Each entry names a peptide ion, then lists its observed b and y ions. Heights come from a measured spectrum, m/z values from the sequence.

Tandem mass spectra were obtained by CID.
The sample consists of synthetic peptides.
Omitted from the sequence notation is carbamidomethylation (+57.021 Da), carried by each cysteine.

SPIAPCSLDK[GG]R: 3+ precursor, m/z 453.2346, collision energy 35
BEGIN PEAKS
175.119[0.030] "y(1)"
185.092[0.120] "b(2)"
209.132[0.150] "y(2) 2+"
266.646[0.020] "y(3) 2+"
298.176[0.090] "b(3)"
323.188[0.080] "y(4) 2+"
366.704[0.040] "y(5) 2+"
369.213[0.130] "b(4)"
417.257[0.380] "y(2)"
466.266[0.020] "b(5)"
495.245[1.000] "y(7) 2+"
530.764[0.670] "y(8) 2+"
532.284[0.430] "y(3)"
587.306[0.360] "y(9) 2+"
592.292[0.020] "b(10) 2+"
626.297[0.050] "b(6)"
635.832[0.020] "y(10) 2+"
645.368[0.090] "y(4)"
713.329[0.110] "b(7)"
732.400[0.080] "y(5)"
941.440[0.060] "b(9)"
989.483[0.010] "y(7)"
END PEAKS

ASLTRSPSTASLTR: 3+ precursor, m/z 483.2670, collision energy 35
BEGIN PEAKS
159.076[0.086] "b(2)"
276.167[0.086] "y(2)"
324.687[0.057] "y(6) 2+"
357.201[0.029] "b(7) 2+"
373.208[0.029] "b(4)"
389.251[0.143] "y(3)"
400.717[0.086] "b(8) 2+"
416.730[0.086] "y(8) 2+"
451.241[0.143] "b(9) 2+"
460.246[0.057] "y(9) 2+"
476.283[0.457] "y(4)"
529.309[0.057] "b(5)"
530.275[0.086] "b(11) 2+"
538.296[0.143] "y(10) 2+"
547.320[0.200] "y(5)"
588.820[0.428] "y(11) 2+"
616.341[0.057] "b(6)"
637.341[0.057] "b(13) 2+"
645.362[1.000] "y(12) 2+"
648.367[0.086] "y(6)"
688.878[0.086] "y(13) 2+"
735.400[0.029] "y(7)"
800.426[0.057] "b(8)"
END PEAKS

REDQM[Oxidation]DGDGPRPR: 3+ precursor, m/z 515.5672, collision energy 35
BEGIN PEAKS
272.172[0.036] "y(2)"
291.677[1.000] "y(5) 2+"
377.701[0.411] "y(7) 2+"
401.178[0.089] "b(3)"
572.762[0.036] "y(10) 2+"
791.299[0.143] "b(6)"
963.347[0.196] "b(8)"
END PEAKS

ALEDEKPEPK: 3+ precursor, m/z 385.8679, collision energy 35
BEGIN PEAKS
185.128[0.120] "b(2)"
244.166[0.070] "y(2)"
314.171[0.010] "b(3)"
364.203[0.160] "y(6) 2+"
421.716[0.060] "y(7) 2+"
429.198[0.050] "b(4)"
456.719[0.030] "b(8) 2+"
470.261[0.020] "y(4)"
486.238[1.000] "y(8) 2+"
542.780[0.080] "y(9) 2+"
END PEAKS

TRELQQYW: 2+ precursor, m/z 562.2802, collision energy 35
BEGIN PEAKS
205.097[0.390] "y(1)"
258.156[0.070] "b(2)"
368.160[0.390] "y(2)"
378.704[0.040] "b(6) 2+"
387.199[0.040] "b(3)"
460.235[0.280] "b(7) 2+"
496.219[0.190] "y(3)"
500.283[0.190] "b(4)"
624.278[0.080] "y(4)"
628.341[0.400] "b(5)"
737.362[0.010] "y(5)"
756.400[0.550] "b(6)"
866.404[0.070] "y(6)"
919.463[1.000] "b(7)"
END PEAKS

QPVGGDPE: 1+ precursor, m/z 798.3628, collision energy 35
BEGIN PEAKS
245.113[1.000] "y(2)"
325.187[0.100] "b(3)"
360.140[0.125] "y(3)"
474.183[0.325] "y(5)"
554.257[0.950] "b(6)"
573.251[0.275] "y(6)"
670.304[0.050] "y(7)"
END PEAKS

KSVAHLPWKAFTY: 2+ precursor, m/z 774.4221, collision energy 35
BEGIN PEAKS
283.129[0.060] "y(2)"
315.203[0.020] "b(3)"
386.240[0.060] "b(4)"
430.197[0.040] "y(3)"
523.299[0.190] "b(5)"
524.309[0.090] "b(9) 2+"
559.827[0.130] "b(10) 2+"
581.806[0.020] "y(9) 2+"
617.324[0.020] "y(10) 2+"
629.329[0.120] "y(5)"
633.361[0.750] "b(11) 2+"
636.383[1.000] "b(6)"
683.885[0.940] "b(12) 2+"
710.375[0.210] "y(12) 2+"
733.436[0.060] "b(7)"
815.409[0.030] "y(6)"
912.461[0.970] "y(7)"
919.515[0.150] "b(8)"
1025.546[0.220] "y(8)"
1047.610[0.220] "b(9)"
1118.647[0.120] "b(10)"
1162.604[0.150] "y(9)"
1233.641[0.070] "y(10)"
1265.715[0.080] "b(11)"
1332.710[0.020] "y(11)"
1419.742[0.020] "y(12)"
END PEAKS

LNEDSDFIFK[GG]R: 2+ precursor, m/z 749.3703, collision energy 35
BEGIN PEAKS
228.134[0.060] "b(2)"
357.177[0.060] "b(3)"
417.257[0.250] "y(2)"
472.204[0.090] "b(4)"
513.772[0.020] "y(7) 2+"
559.236[0.040] "b(5)"
564.325[1.000] "y(3)"
571.285[0.010] "y(8) 2+"
635.807[0.240] "y(9) 2+"
674.263[0.130] "b(6)"
677.409[0.400] "y(4)"
692.828[0.350] "y(10) 2+"
821.331[0.100] "b(7)"
824.478[0.400] "y(5)"
934.415[0.150] "b(8)"
939.505[0.210] "y(6)"
1026.537[0.320] "y(7)"
1081.484[0.050] "b(9)"
1141.564[0.280] "y(8)"
1270.606[0.180] "y(9)"
1323.622[0.120] "b(10)"
END PEAKS

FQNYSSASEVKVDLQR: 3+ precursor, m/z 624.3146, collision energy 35
BEGIN PEAKS
276.134[0.100] "b(2)"
390.177[0.020] "b(3)"
416.262[0.020] "y(3)"
429.264[0.020] "y(7) 2+"
531.289[0.020] "y(4)"
537.301[0.010] "y(9) 2+"
553.241[0.020] "b(4)"
572.820[0.020] "y(10) 2+"
616.336[0.040] "y(11) 2+"
630.357[0.020] "y(5)"
659.852[0.170] "y(12) 2+"
728.341[0.020] "b(13) 2+"
741.383[0.170] "y(13) 2+"
758.452[0.010] "y(6)"
798.342[1.000] "b(7)"
862.434[0.020] "y(15) 2+"
END PEAKS

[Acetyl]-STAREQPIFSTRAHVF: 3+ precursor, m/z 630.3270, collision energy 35
BEGIN PEAKS
265.155[0.040] "y(2)"
294.143[0.010] "b(5) 2+"
358.172[0.010] "b(6) 2+"
365.703[0.020] "y(6) 2+"
406.698[0.080] "b(7) 2+"
409.219[0.010] "y(7) 2+"
463.241[0.030] "b(8) 2+"
473.251[0.020] "y(4)"
482.754[0.050] "y(8) 2+"
536.775[0.030] "b(9) 2+"
587.278[0.060] "b(5)"
587.822[0.020] "y(10) 2+"
708.865[0.050] "b(12) 2+"
715.337[0.270] "b(6)"
716.373[0.100] "y(12) 2+"
730.399[0.060] "y(6)"
744.384[0.210] "b(13) 2+"
812.913[1.000] "b(14) 2+"
817.432[0.100] "y(7)"
829.942[0.010] "y(14) 2+"
862.447[0.060] "b(15) 2+"
925.474[0.110] "b(8)"
964.500[0.180] "y(8)"
END PEAKS

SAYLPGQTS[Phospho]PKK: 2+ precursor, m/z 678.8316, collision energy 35
BEGIN PEAKS
322.140[0.360] "b(3)"
372.261[0.040] "y(3)"
413.197[0.050] "y(7) 2+"
435.224[0.140] "b(4)"
461.723[0.180] "y(8) 2+"
518.265[0.140] "y(9) 2+"
532.277[0.030] "b(5)"
539.259[0.020] "y(4)"
589.298[0.020] "b(6)"
599.797[0.150] "y(10) 2+"
605.779[0.030] "b(11) 2+"
635.316[0.050] "y(11) 2+"
640.307[0.060] "y(5)"
717.357[0.020] "b(7)"
818.404[0.010] "b(8)"
825.387[0.080] "y(7)"
922.439[1.000] "y(8)"
1035.523[0.060] "y(9)"
1198.587[0.020] "y(10)"
1210.550[0.010] "b(11)"
END PEAKS

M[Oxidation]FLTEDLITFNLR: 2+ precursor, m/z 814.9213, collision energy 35
BEGIN PEAKS
288.203[0.040] "y(2)"
295.111[0.090] "b(2)"
402.246[0.200] "y(3)"
408.195[0.230] "b(3)"
509.243[0.080] "b(4)"
549.314[0.370] "y(4)"
638.285[0.060] "b(5)"
650.362[1.000] "y(5)"
667.869[0.020] "y(11) 2+"
753.312[0.110] "b(6)"
763.446[0.360] "y(6)"
866.396[0.140] "b(7)"
876.530[0.130] "y(7)"
979.480[0.340] "b(8)"
991.557[0.260] "y(8)"
1080.528[0.140] "b(9)"
1120.600[0.250] "y(9)"
1221.647[0.570] "y(10)"
1227.597[0.080] "b(10)"
1334.731[0.170] "y(11)"
1341.640[0.040] "b(11)"
1454.724[0.050] "b(12)"
END PEAKS

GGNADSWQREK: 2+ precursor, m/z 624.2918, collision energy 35
BEGIN PEAKS
229.093[0.041] "b(3)"
276.155[0.041] "y(2)"
300.130[0.082] "b(4)"
373.701[0.020] "y(5) 2+"
415.157[0.184] "b(5)"
417.217[0.184] "y(6) 2+"
432.257[0.163] "y(3)"
474.730[0.143] "y(7) 2+"
502.189[0.061] "b(6)"
510.249[0.245] "y(8) 2+"
551.239[0.082] "b(10) 2+"
560.315[0.347] "y(4)"
567.270[0.306] "y(9) 2+"
595.781[0.163] "y(10) 2+"
688.269[0.061] "b(7)"
746.394[0.286] "y(5)"
816.327[0.122] "b(8)"
833.426[1.000] "y(6)"
948.453[0.367] "y(7)"
972.428[0.122] "b(9)"
1019.490[0.082] "y(8)"
1101.471[0.265] "b(10)"
END PEAKS